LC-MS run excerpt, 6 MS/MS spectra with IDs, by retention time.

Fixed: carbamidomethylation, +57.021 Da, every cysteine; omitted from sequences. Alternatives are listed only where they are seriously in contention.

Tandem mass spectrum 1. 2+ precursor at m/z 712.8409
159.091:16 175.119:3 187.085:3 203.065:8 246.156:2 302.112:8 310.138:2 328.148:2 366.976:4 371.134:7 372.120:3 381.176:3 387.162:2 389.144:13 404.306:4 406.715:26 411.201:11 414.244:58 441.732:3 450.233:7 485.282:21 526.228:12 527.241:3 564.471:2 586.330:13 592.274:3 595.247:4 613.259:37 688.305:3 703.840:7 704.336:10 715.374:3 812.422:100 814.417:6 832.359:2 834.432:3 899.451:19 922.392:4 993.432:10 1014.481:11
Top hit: (-17.03)-QLWDSPETAPAAR - 99%
Ion assignments:
159.091 16 immonium W
175.119 3 y1
187.085 3 ?
203.065 8 DS internal
246.156 2 y2
302.112 8 WD internal
310.138 2 PET-H2O internal
328.148 2 PET internal
366.976 4 ?
371.134 7 WDS-H2O internal
372.120 3 ?
381.176 3 ?
387.162 2 ?
389.144 13 WDS internal
404.306 4 ?
406.715 26 y8++
411.201 11 b3
414.244 58 y4
441.732 3 ?
450.233 7 y9++
485.282 21 y5
526.228 12 b4
527.241 3 ?
564.471 2 ?
586.330 13 y6
592.274 3 y11-NH3++
595.247 4 b5-H2O
613.259 37 b5
688.305 3 ?
703.840 7 precursor-H2O++
704.336 10 precursor-H2O++ M+1
715.374 3 y7
812.422 100 y8
814.417 6 ?
832.359 2 ?
834.432 3 ?
899.451 19 y9
922.392 4 b8-H2O
993.432 10 b9-H2O
1014.481 11 y10

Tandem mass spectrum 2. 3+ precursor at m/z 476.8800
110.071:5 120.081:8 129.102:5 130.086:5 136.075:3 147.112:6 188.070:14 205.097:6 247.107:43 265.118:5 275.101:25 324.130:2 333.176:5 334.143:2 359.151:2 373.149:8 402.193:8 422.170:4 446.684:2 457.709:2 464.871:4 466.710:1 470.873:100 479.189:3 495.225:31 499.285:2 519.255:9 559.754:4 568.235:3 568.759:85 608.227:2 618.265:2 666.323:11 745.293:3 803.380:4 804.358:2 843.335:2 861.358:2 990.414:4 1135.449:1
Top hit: (+42.01)-SYFGEHFWGEK - 90%
Ion assignments:
110.071 5 immonium H
120.081 8 immonium F
129.102 5 y1-H2O
130.086 5 y1-NH3
136.075 3 immonium Y
147.112 6 y1
188.070 14 ?
205.097 6 FG internal
247.107 43 ?
265.118 5 a2
275.101 25 b2-H2O
324.130 2 GEH internal
333.176 5 y3
334.143 2 ?
359.151 2 ?
373.149 8 b6-H2O++
402.193 8 y6++
422.170 4 b3-H2O
446.684 2 b7-H2O++
457.709 2 y7-H2O++
464.871 4 ?
466.710 1 y7++
470.873 100 precursor-H2O+++
479.189 3 b4-H2O
495.225 31 y8++
499.285 2 ?
519.255 9 y4
559.754 4 y9-H2O++
568.235 3 b9-H2O++
568.759 85 y9++
608.227 2 b5-H2O
618.265 2 ?
666.323 11 y5
745.293 3 b6-H2O
803.380 4 y6
804.358 2 ?
843.335 2 ?
861.358 2 ?
990.414 4 ?
1135.449 1 b9-H2O

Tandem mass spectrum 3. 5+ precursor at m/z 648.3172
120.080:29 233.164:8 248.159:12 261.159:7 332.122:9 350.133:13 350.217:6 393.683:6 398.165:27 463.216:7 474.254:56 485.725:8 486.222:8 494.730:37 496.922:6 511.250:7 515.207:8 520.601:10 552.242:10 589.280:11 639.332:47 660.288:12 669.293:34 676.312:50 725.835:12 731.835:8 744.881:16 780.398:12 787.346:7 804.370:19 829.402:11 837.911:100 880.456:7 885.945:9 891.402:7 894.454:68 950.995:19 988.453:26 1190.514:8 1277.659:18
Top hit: LVHTTAIEHFQPNADLLFSDPSQSDPETK - 99%
Ion assignments:
120.080 29 immonium F
233.164 8 LF-CO internal
248.159 12 y2
261.159 7 LF internal
332.122 9 FSD-H2O internal
350.133 13 FSD internal
350.217 6 b3
393.683 6 y7-H2O++
398.165 27 PNAD internal
463.216 7 LFSD internal
474.254 56 y4
485.725 8 y9-H2O++
486.222 8 y9-NH3++
494.730 37 y9++
496.922 6 b13+++
511.250 7 PNADL internal
515.207 8 PSQSD internal
520.601 10 b14+++
552.242 10 y10++
589.280 11 y5
639.332 47 b11++
660.288 12 y12-H2O++
669.293 34 y12++
676.312 50 y6
725.835 12 y13++
731.835 8 ?
744.881 16 b13++
780.398 12 b14++
787.346 7 y7-NH3
804.370 19 y7
829.402 11 b15-NH3++
837.911 100 b15++
880.456 7 ?
885.945 9 b16-NH3++
891.402 7 y8
894.454 68 b16++
950.995 19 b17++
988.453 26 y9
1190.514 8 y11
1277.659 18 b11

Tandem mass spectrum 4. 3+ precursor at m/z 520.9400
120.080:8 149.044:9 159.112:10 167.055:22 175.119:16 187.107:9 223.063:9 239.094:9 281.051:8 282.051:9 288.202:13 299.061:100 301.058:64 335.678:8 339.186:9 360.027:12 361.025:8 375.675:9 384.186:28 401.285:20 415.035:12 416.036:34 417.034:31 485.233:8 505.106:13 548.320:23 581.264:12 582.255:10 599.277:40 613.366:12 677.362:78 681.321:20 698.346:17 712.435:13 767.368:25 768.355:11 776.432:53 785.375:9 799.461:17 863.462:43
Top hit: QNIENVSVEM(+15.99)LLR - 99%
Ion assignments:
120.080 8 ?
149.044 9 ?
159.112 10 VS-CO internal
167.055 22 ?
175.119 16 y1
187.107 9 VS internal
223.063 9 ?
239.094 9 ?
281.051 8 ?
282.051 9 ?
288.202 13 y2
299.061 100 ?
301.058 64 ?
335.678 8 ?
339.186 9 y5++
360.027 12 ?
361.025 8 ?
375.675 9 ?
384.186 28 ?
401.285 20 y3
415.035 12 ?
416.036 34 ?
417.034 31 ?
485.233 8 b4
505.106 13 ?
548.320 23 y4
581.264 12 b5-H2O
582.255 10 b5-NH3
599.277 40 b5
613.366 12 y5-CH4SO
677.362 78 y5
681.321 20 b6-NH3
698.346 17 b6
712.435 13 y6-CH4SO
767.368 25 b7-H2O
768.355 11 b7-NH3
776.432 53 y6
785.375 9 b7
799.461 17 y7-CH4SO
863.462 43 y7

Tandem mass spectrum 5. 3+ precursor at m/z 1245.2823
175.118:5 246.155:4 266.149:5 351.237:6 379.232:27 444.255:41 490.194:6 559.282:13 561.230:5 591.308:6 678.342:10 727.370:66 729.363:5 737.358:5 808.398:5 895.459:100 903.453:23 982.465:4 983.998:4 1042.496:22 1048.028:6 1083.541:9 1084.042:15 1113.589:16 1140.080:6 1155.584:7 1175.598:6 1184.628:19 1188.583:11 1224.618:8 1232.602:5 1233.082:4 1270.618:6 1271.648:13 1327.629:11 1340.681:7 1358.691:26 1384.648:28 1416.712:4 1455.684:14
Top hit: APPLPDSPQPLASSPGPWGLEALAGGDLM(+15.99)PAPADPTAR - 99%
Ion assignments:
175.118 5 y1
246.155 4 y2
266.149 5 b3
351.237 6 a4
379.232 27 b4
444.255 41 y4
490.194 6 ?
559.282 13 y5
561.230 5 ?
591.308 6 b6
678.342 10 b7
727.370 66 y7
729.363 5 ?
737.358 5 ?
808.398 5 ?
895.459 100 y9
903.453 23 b9
982.465 4 ?
983.998 4 ?
1042.496 22 y10
1048.028 6 ?
1083.541 9 ?
1084.042 15 ?
1113.589 16 b11
1140.080 6 ?
1155.584 7 y11
1175.598 6 ?
1184.628 19 b12
1188.583 11 y24++
1224.618 8 ?
1232.602 5 ?
1233.082 4 ?
1270.618 6 ?
1271.648 13 b13
1327.629 11 y13
1340.681 7 b14-H2O
1358.691 26 b14
1384.648 28 y14
1416.712 4 ?
1455.684 14 y15

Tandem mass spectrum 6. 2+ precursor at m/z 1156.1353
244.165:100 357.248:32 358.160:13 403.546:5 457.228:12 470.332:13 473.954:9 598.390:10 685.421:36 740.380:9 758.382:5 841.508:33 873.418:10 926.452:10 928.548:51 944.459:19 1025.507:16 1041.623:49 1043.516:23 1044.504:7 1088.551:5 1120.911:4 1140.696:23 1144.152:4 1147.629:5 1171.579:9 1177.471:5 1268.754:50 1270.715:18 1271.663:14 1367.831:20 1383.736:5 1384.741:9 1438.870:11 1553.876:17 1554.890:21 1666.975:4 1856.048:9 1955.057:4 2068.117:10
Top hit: EEVVSTLDAVQVLSGVSQLLPK - 99%
Ion assignments:
244.165 100 y2
357.248 32 y3
358.160 13 b3
403.546 5 ?
457.228 12 b4
470.332 13 y4
473.954 9 ?
598.390 10 y5
685.421 36 y6
740.380 9 b7-H2O
758.382 5 b7
841.508 33 y8
873.418 10 b8
926.452 10 b9-H2O
928.548 51 y9
944.459 19 b9
1025.507 16 b10-H2O
1041.623 49 y10
1043.516 23 b10
1044.504 7 ?
1088.551 5 ?
1120.911 4 ?
1140.696 23 y11
1144.152 4 ?
1147.629 5 precursor-NH3++
1171.579 9 b11
1177.471 5 ?
1268.754 50 y12
1270.715 18 ?
1271.663 14 ?
1367.831 20 y13
1383.736 5 b13
1384.741 9 ?
1438.870 11 y14
1553.876 17 y15
1554.890 21 y15 M+1
1666.975 4 y16
1856.048 9 ?
1955.057 4 b19
2068.117 10 b20

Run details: Sample: Homo sapiens. Digestion was done with trypsin. The peptide ions were fragmented by HCD.